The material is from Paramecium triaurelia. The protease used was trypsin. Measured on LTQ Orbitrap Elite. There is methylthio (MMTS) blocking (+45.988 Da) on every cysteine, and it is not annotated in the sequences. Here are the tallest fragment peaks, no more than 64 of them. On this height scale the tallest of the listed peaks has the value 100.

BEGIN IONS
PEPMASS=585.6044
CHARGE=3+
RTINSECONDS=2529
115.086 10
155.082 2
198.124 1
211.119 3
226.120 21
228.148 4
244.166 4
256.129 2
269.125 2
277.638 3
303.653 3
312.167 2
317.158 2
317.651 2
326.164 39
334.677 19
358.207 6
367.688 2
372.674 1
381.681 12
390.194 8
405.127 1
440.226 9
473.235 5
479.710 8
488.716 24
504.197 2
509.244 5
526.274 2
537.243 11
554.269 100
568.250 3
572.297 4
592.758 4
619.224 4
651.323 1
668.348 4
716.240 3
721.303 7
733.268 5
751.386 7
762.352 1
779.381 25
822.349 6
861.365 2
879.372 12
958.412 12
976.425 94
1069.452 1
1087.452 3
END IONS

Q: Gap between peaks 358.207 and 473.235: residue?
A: Taking the difference yields 115.028, in agreement with aspartate (D), residue mass 115.027.

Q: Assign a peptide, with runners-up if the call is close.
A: ARPDNPQPGTCVDNPK (0.99)

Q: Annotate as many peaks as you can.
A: 155.082 is internal PG; 198.124 is internal PQ-CO; 211.119 is b2-NH3; 226.120 is internal PQ; 228.148 is b2; 244.166 is y2; 256.129 is internal PGT; 269.125 is b5-NH3^2+; 277.638 is b5^2+; 317.158 is b6-H2O^2+; 317.651 is b6-NH3^2+; 326.164 is b6^2+; 358.207 is y3; 381.681 is b7-NH3^2+; 390.194 is b7^2+; 405.127 is internal PGTC; 440.226 is b4; 473.235 is y4; 479.710 is y9-H2O^2+; 488.716 is y9^2+; 504.197 is internal PGTCV; 509.244 is b10-NH3^2+; 526.274 is a5; 537.243 is b5-NH3; 554.269 is b5; 592.758 is y11-NH3^2+; 619.224 is internal PGTCVD; 651.323 is b6; 721.303 is y6; 751.386 is a7; 762.352 is b7-NH3; 779.381 is b7; 822.349 is y7; 861.365 is y8-H2O; 879.372 is y8; 958.412 is y9-H2O; 976.425 is y9; 1087.452 is y10-NH3

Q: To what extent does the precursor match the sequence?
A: The computed m/z is 585.6031; the error is therefore +2.2 ppm.

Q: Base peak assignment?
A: Peak at m/z 554.269, assigned b5: the first 5 residues (ARPDN), charge 1+.